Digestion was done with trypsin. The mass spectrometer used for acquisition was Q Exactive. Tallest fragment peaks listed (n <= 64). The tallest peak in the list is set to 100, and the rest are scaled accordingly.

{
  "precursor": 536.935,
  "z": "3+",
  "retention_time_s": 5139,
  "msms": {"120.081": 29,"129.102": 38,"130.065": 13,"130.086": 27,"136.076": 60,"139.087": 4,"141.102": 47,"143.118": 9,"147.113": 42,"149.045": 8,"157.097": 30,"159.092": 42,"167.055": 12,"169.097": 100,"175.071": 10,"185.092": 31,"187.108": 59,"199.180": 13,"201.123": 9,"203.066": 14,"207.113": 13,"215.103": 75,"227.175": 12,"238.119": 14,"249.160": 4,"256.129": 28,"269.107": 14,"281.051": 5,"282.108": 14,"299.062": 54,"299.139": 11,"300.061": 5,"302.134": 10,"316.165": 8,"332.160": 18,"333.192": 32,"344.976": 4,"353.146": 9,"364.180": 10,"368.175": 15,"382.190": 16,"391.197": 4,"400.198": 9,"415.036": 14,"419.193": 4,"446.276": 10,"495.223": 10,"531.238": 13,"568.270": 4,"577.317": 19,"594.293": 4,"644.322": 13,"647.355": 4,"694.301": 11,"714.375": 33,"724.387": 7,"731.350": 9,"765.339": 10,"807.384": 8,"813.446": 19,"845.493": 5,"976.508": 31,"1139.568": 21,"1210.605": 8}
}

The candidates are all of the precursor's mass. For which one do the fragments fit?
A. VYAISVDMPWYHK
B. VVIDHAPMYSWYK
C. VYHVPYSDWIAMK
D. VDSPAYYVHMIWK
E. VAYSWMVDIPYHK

D, VDSPAYYVHMIWK. Matched b and y ions stand at 1 for A, 1 for B, 3 for C, 11 for D and 1 for E.

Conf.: 99%
Marked peaks: 169.097 (int PA); 215.103 (b2); 136.076 (imm Y); 187.108 (a2); 141.102 (int PA-CO); 159.092 (imm W); 147.113 (y1); 129.102 (y1-H2O); 714.375 (y5); 333.192 (y2); 976.508 (y7); 185.092 (int SP); 157.097 (int SP-CO); 256.129 (int SPA); 130.086 (y1-NH3); 1139.568 (y8); 813.446 (y6); 577.317 (y4); 332.160 (int PAY); 382.190 (int HMI); 368.175 (int VHM); 238.119 (int SPA-H2O); 269.107 (int HM); 203.066 (int DS); 531.238 (int YVHM); 302.134 (b3); 175.071 (int DS-CO); 495.223 (int PAYY); 446.276 (y3); 731.350 (int PAYYVH); 400.198 (int YVH); 316.165 (y2-NH3); 1210.605 (y9); 419.193 (int SPAY); 568.270 (int HMIW); 594.293 (int PAYYV)